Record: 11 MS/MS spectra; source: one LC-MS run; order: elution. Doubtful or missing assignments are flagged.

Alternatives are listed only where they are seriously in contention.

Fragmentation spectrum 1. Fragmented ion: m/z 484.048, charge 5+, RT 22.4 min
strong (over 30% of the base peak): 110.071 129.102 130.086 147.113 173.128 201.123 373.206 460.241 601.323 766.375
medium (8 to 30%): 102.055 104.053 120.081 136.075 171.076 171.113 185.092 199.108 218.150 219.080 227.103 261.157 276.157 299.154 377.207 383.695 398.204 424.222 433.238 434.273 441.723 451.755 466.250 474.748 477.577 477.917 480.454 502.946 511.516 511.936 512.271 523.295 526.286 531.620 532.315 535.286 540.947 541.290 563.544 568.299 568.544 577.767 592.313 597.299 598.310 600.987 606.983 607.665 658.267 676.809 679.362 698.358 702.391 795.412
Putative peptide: MPGRRLPGRFN(+0.98)GGHSPTHSPEK (prob. 75%); alternatively MPGRRLPGRFNGGHSPTHSPEK isolated at M+1 (prob. 10%)
A deamidated peptide is hard to tell from a heavier isotope of the unmodified one.
Protein: CD2-associated protein (CD2AP, Q9Y5K6)
Species: Homo sapiens
Observed mass: 2415.204 Da
Fragment annotation, assuming the first:
  110.071 H immonium
  147.113 y1
  129.102 y1-H2O
  130.086 y1-NH3
  460.241 y4
  373.206 y3
  512.271 b14+++
  398.204 y7++
  299.154 y5++
  597.299 y5
  433.238 b8++
  104.053 M immonium
  698.358 y6
  102.055 E immonium
  120.081 F immonium
  276.157 y2
  795.412 y7
  441.723 y8++

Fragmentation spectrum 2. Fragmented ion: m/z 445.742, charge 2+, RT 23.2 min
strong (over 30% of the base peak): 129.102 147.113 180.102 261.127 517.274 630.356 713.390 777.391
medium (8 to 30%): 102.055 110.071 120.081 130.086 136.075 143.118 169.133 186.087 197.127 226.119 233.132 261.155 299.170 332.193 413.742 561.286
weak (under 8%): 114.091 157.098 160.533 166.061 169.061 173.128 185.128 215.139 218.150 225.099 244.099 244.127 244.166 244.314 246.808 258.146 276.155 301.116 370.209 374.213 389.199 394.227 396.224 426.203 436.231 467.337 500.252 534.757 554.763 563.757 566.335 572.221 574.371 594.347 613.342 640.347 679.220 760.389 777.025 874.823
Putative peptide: IM(+15.99)IANANK (prob. 99%)
Protein: Calmegin (CLGN, O14967)
Species: Homo sapiens
Observed mass: 889.469 Da
Order not shown by the fragments: A4-N5
Fragment annotation:
  630.356 y6
  261.127 b2
  777.391 y7
  129.102 y1-H2O
  517.274 y5
  147.113 y1
  713.390 y7-CH4SO
  130.086 y1-NH3
  261.155 y2
  332.193 y3
  413.742 parent-CH4SO++
  197.127 b2-CH4SO
  233.132 a2
  299.170 int. IAN
  186.087 int. AN
  374.213 b3
  370.209 int. IANA
  185.128 int. IA
  389.199 y7++
  244.127 y2-NH3

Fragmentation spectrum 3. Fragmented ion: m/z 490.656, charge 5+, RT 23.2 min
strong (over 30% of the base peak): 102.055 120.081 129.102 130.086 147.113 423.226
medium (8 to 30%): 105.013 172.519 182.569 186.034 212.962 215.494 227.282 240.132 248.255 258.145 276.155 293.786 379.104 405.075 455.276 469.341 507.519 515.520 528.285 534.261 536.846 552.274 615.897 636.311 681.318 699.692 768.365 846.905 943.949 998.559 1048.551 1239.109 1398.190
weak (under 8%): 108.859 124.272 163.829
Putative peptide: RLEELRRRRGETESEEFEK (prob. 90%)
Protein: Caldesmon (CALD1, Q05682)
Species: Homo sapiens
Observed mass: 2448.244 Da
Order not shown by the fragments: R1-E4, L5-S14
Fragment annotation:
  120.081 F immonium
  102.055 E immonium
  147.113 y1
  129.102 y1-H2O
  130.086 y1-NH3
  423.226 y3
  552.274 y4
  258.145 y2-H2O
  528.285 b4
  534.261 y4-H2O
  681.318 y5
  276.155 y2

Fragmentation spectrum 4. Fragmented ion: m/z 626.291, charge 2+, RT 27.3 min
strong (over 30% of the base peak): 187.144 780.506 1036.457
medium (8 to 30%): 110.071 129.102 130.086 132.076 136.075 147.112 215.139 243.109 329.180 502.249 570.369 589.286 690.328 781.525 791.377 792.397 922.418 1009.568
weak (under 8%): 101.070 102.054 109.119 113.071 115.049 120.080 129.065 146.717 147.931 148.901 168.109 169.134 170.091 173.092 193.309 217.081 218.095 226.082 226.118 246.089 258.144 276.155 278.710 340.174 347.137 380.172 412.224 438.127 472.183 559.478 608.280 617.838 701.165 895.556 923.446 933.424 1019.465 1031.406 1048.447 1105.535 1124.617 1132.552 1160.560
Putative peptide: TLNMTTSPEEK isolated at M+1 (prob. 90%)
Protein: GMP synthase [glutamine-hydrolyzing] (GMPS, P49915)
Species: Homo sapiens
Observed mass: 1250.567 Da (M+1 peak)
Order not shown by the fragments: T1-L2, P8-E9
Fragment annotation:
  187.144 a2
  1036.457 y9
  791.377 y7
  215.139 b2
  502.249 y4
  922.418 y8
  690.328 y6
  129.102 y1-H2O
  329.180 b3
  147.112 y1
  589.286 y5
  130.086 y1-NH3
  218.095 int. NM-CO
  246.089 int. NM
  276.155 y2
  102.054 E immonium
  258.144 y2-H2O
  347.137 int. NMT

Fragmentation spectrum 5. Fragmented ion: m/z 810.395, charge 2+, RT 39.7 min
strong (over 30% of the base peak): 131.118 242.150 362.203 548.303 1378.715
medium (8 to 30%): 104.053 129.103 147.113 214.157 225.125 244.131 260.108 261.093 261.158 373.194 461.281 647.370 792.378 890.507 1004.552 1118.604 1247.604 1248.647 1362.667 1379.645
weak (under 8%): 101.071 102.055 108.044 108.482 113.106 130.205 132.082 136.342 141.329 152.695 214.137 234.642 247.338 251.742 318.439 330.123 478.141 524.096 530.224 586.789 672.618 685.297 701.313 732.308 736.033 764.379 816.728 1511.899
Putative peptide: LQMENNGWVSVTNK (prob. 99%)
Protein: Alpha-catulin (CTNNAL1, Q9UBT7)
Species: Homo sapiens
Observed mass: 1618.775 Da
Order not shown by the fragments: L1-Q2, E4-W8, S10-V11
Fragment annotation:
  242.150 b2
  548.303 y5
  362.203 y3
  1247.604 y11
  647.370 y6
  261.158 y2
  129.103 y1-H2O
  225.125 b2-NH3
  147.113 y1
  261.093 int. ME
  373.194 b3
  214.157 a2
  104.053 M immonium
  244.131 y2-NH3
  260.108 int. QM
  101.071 Q immonium
  102.055 E immonium

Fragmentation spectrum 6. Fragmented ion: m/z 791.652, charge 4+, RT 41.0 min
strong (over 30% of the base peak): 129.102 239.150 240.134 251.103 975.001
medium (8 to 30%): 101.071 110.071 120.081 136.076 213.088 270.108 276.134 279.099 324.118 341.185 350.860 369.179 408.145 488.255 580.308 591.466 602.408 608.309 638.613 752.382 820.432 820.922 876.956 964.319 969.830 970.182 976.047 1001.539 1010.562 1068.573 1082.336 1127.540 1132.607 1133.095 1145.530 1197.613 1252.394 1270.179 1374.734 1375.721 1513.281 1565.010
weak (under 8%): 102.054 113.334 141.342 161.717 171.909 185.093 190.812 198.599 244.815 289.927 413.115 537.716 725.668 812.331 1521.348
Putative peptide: QKPDGVFQEDAPVIHQEMIGGLRNNNEK (prob. 60%)
Observed mass: 3162.579 Da
Fragment annotation:
  239.150 b2-H2O
  129.102 y1-H2O
  240.134 b2-NH3
  975.001 y17++
  270.108 int. PDG
  120.081 b2-H2O++
  110.071 H immonium
  369.179 int. PDGV
  101.071 a1
  608.309 b6-NH3
  876.956 y15++
  102.054 E immonium

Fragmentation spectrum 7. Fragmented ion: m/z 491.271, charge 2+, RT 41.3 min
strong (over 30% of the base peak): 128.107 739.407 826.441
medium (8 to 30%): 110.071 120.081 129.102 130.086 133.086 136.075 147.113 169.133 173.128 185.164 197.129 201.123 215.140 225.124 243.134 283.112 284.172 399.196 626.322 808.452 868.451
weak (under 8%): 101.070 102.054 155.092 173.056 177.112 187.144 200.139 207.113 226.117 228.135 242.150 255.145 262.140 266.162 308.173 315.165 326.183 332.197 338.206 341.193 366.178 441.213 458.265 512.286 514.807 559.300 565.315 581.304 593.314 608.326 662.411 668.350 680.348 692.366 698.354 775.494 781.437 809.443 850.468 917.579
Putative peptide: (+42.01)-LSLNLDHK (prob. 99%)
Protein: Multifunctional procollagen lysine hydroxylase and glycosyltransferase LH3 (PLOD3, O60568)
Species: Homo sapiens
Observed mass: 980.527 Da
Order not shown by the fragments: none
Fragment annotation:
  128.107 a1
  826.441 y7
  739.407 y6
  284.172 y2
  225.124 b2-H2O
  626.322 y5
  215.140 a2
  147.113 y1
  243.134 b2
  110.071 H immonium
  130.086 y1-NH3
  173.128 int. SL-CO
  129.102 y1-H2O
  399.196 y3
  201.123 int. SL
  228.135 int. LN
  680.348 b6-H2O
  512.286 y4
  266.162 y2-H2O
  315.165 int. SLN
  338.206 b3-H2O
  200.139 int. LN-CO
  608.326 y5-H2O
  366.178 int. LDH

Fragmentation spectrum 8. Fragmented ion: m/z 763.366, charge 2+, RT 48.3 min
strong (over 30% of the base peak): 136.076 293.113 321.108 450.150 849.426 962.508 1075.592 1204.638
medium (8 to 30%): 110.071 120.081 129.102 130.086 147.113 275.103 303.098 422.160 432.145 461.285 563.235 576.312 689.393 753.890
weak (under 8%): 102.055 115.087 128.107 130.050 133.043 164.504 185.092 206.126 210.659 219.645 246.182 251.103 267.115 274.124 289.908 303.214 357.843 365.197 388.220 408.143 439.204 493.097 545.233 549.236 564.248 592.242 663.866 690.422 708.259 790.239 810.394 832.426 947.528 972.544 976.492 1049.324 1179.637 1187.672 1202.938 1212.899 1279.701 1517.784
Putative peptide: (+43.01)-DYELLC(+57.02)LDGTRK (prob. 99%)
Protein: Serotransferrin (TF, P02787)
Species: Homo sapiens
Observed mass: 1524.717 Da
Order not shown by the fragments: D1-Y2, G9-T10
Fragment annotation:
  849.426 y7
  962.508 y8
  1075.592 y9
  1204.638 y10
  136.076 Y immonium
  689.393 y6
  461.285 y4
  147.113 y1
  129.102 y1-H2O
  576.312 y5
  130.086 y1-NH3
  102.055 E immonium
  133.043 C(cam) immonium
  303.214 y2

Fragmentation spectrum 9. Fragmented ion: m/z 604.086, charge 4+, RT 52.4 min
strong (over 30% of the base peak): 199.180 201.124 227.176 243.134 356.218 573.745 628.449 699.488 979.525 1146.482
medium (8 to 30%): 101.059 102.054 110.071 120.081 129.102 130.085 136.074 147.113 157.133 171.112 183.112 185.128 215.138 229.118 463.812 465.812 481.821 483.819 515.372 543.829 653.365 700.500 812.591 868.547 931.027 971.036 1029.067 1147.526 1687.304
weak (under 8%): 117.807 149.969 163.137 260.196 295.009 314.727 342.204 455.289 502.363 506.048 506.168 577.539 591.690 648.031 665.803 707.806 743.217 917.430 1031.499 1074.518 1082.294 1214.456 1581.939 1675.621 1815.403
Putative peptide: LLEVPEGRTNFDNDIALVRLK isolated at M+1 (prob. 90%)
Protein: Complement C1s subcomponent (C1S, P09871)
Species: Homo sapiens
Observed mass: 2412.315 Da (M+1 peak)
Order not shown by the fragments: P5-I15, V18-R19
Fragment annotation:
  199.180 a2
  699.488 y6
  201.124 int. EV-CO
  227.176 b2
  979.525 y17++
  356.218 b3
  628.449 y5
  243.134 int. LE
  147.113 y1
  120.081 F immonium
  215.138 int. LE-CO
  229.118 int. EV
  157.133 int. IA-CO
  653.365 y17+++
  515.372 y4
  102.054 E immonium
  129.102 y1-H2O
  185.128 int. IA
  130.085 y1-NH3
  1029.067 y18++
  455.289 b4
  314.727 y5++
  260.196 y2
  342.204 int. LEV

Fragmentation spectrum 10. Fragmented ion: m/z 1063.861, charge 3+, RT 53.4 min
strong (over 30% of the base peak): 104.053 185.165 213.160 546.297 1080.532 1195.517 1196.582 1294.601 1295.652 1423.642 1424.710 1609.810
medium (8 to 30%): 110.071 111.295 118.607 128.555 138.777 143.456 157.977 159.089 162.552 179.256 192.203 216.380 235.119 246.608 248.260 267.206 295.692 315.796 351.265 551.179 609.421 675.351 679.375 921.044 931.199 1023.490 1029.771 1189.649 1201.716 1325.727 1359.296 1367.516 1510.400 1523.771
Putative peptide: LVSQTGPVHAPIFTMSVEVDGNSFEASGPSK isolated at M+1 (prob. 60%)
Observed mass: 3188.561 Da (M+1 peak)
Fragment annotation:
  1195.517 y12
  1423.642 y14
  1294.601 y13
  213.160 b2
  185.165 a2
  546.297 y6
  104.053 M immonium
  1023.490 y10
  110.071 H immonium

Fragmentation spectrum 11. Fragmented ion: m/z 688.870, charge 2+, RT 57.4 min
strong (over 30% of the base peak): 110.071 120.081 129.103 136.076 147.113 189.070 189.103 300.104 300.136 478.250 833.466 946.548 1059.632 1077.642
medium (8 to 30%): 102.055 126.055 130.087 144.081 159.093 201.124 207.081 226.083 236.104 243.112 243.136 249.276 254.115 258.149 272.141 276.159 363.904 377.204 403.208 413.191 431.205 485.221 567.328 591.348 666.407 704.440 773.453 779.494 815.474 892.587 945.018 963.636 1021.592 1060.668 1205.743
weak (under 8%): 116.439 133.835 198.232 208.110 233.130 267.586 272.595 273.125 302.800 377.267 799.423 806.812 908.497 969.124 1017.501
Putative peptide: (+42.01)-M(+15.99)QLLEIITTEK (prob. 99%)
Protein: Trifunctional enzyme subunit alpha, mitochondrial (HADHA, P40939)
Species: Homo sapiens
Observed mass: 1375.725 Da
Order not shown by the fragments: M1-Q2, E5-I7
Fragment annotation:
  946.548 y8
  1059.632 y9
  129.103 y1-H2O
  300.104 b2-H2O
  147.113 y1
  833.466 y7
  478.250 y4
  130.087 y1-NH3
  102.055 E immonium
  276.159 y2
  254.115 b2-CH4SO
  403.208 a3
  413.191 b3-H2O
  377.204 y3
  258.149 y2-H2O

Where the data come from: This sample is of Homo sapiens origin. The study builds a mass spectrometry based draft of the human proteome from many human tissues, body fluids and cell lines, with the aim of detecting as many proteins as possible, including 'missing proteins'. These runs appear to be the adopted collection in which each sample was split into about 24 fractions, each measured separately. Peptides were generated by digestion with trypsin. Fragmentation used: HCD.